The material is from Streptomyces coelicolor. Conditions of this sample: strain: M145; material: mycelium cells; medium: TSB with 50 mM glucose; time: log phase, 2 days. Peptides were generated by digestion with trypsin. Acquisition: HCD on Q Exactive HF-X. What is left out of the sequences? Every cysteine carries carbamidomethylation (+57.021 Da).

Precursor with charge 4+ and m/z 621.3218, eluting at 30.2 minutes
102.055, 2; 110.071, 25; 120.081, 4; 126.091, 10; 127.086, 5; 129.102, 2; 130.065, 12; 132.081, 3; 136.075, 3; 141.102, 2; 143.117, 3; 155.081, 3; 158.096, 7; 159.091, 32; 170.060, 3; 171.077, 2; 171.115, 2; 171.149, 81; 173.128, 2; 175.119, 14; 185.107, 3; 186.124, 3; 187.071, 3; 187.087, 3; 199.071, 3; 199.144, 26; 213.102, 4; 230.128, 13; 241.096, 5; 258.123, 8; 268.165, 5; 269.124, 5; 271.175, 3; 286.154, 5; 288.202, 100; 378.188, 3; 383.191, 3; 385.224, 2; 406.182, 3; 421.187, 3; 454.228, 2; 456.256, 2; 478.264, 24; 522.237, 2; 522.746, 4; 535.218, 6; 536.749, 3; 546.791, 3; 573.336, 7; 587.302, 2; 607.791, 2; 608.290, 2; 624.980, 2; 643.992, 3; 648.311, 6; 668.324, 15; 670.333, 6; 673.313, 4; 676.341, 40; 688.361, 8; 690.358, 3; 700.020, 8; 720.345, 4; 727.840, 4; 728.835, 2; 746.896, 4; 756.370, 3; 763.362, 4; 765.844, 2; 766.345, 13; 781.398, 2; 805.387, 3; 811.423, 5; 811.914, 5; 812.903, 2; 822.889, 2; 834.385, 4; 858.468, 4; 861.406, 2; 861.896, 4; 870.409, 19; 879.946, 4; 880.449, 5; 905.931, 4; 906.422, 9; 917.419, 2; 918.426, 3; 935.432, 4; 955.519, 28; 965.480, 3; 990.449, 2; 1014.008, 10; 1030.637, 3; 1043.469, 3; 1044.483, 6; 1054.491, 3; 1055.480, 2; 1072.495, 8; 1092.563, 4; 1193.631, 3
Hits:
1. VVWAPGNHELWTHPK[+42.0106]DAVDLR (near certain)
Modifications: acetylation on K15
Elemental formula: C114H168N32O31
Mass error: +1.1 ppm
Explained intensity: 70%
Bonds covered: 17 of 20
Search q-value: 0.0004
From protein: Calcineurin-like phosphoesterase domain-containing protein (SCO6672, O88028)
Species: Streptomyces coelicolor
Neutral mass: 2481.258 Da
Order not fixed by the main ion series: A17-D19
Annotation: {"102.06": "E immonium", "110.07": "H immonium", "126.09": "K(ac)-NH3 immonium", "127.09": "internal PG-CO", "143.12": "K(ac) immonium", "155.08": "internal PG", "159.09": "W immonium", "171.15": "a2+", "175.12": "y1+", "187.07": "internal DA", "199.14": "b2+", "230.13": "internal WA-CO", "258.12": "internal WA", "268.17": "internal PK[+42.0106]", "269.12": "internal PGN", "271.18": "y2-NH3+", "286.15": "internal VW", "288.20": "y2+", "383.19": "internal PK[+42.0106]D", "385.22": "b3+", "406.18": "internal PGNH", "454.23": "internal PK[+42.0106]DA", "456.26": "b4+", "478.26": "y8++", "546.79": "y9++", "573.34": "y5+", "624.98": "y15+++", "643.99": "y16+++", "648.31": "internal PGNHEL", "668.32": "internal PK[+42.0106]DAVD", "676.34": "y17+++", "688.36": "y6+", "690.36": "y11++", "700.02": "y18+++", "746.90": "y12++", "811.42": "y13++", "812.90": "b14++", "858.47": "y7+", "879.95": "y14++", "880.45": "y14++ isotope", "955.52": "y8+", "965.48": "y16++", "1014.01": "y17++", "1193.63": "y10+"}